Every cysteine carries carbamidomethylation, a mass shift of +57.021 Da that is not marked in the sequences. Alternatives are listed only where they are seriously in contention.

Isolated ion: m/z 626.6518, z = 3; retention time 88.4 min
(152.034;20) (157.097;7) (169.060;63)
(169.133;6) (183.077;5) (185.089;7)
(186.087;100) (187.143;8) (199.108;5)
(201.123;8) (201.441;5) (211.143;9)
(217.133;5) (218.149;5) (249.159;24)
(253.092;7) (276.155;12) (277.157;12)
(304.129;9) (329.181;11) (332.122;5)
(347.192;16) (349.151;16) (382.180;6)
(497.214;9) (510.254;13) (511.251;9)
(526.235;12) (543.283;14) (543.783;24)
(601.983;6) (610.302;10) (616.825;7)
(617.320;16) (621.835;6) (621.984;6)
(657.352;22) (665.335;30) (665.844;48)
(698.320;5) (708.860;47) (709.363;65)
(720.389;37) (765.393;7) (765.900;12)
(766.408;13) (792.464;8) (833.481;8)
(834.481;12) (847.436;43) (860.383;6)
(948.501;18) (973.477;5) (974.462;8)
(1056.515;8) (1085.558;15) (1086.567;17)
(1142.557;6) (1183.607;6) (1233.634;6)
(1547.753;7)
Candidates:
- GQYISPFHDIPIYAEK (very strong, 99%)
PTMs: none
Chemical formula: C89H128N20O25
Matched intensity: 51%
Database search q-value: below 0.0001
Order not fixed by the main ion series: G1-Q2, S5-F7, P11-I12, E15-K16
Peak identities:
y2+	276.155
y3+	347.192
y4+	510.254
y6+	720.389
y7+	833.481
y8+	948.501
y9+	1085.558
y9++	543.283
y12++	708.860
b2+	186.087
b3+	349.151
y3-H2O+	329.181
b2-NH3+	169.060
b3-NH3+	332.122
IS internal	201.123
IP internal	211.143
HD internal	253.092
PFHD internal	497.214
y12++ isotope	709.363
y9+ isotope	1086.567

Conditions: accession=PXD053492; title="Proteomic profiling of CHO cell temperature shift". The sample under study is from Cricetulus griseus. The sample: strain: CHO-K1 (monoclonal antibody producing); material: cells; medium: SFM-II; treatment: temperature shift to 31 °C. Enzyme: trypsin. The mass spectrometer used was Orbitrap Eclipse, with HCD as the fragmentation method.